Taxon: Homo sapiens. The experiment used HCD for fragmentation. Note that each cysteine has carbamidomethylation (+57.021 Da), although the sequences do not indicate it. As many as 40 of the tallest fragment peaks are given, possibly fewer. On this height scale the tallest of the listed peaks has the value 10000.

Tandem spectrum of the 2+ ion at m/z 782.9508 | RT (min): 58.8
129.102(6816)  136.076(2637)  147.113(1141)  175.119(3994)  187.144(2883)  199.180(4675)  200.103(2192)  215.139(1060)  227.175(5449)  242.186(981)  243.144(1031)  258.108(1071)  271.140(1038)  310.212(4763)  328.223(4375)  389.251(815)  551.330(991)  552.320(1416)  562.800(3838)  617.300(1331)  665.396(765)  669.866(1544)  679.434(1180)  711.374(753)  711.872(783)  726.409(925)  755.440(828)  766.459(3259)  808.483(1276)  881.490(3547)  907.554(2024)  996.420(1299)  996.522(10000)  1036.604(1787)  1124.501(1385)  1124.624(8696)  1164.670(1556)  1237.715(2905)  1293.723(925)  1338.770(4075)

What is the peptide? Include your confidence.
LLTIKDDTIYLTR
Est. probability: 0.99

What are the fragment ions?
b2 = 227.175, b3-H2O = 310.212, a2 = 199.180, b3 = 328.223, y1 = 175.119, y9++ = 562.800, int. LT-CO = 187.144, immonium Y = 136.076, y11++ = 669.866, int. LT = 215.139, int. IK = 242.186, y12++ = 726.409, y3 = 389.251, y5 = 665.396

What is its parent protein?
Mucin-2 (MUC2, Q02817), residues 95 to 107.

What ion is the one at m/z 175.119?
The ion observed at m/z 175.119 is y1. It represents the last residue (R), charge 1+.

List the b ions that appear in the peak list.
b2 and b3.

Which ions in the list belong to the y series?
y1, y3, y5, y9, y11 and y12.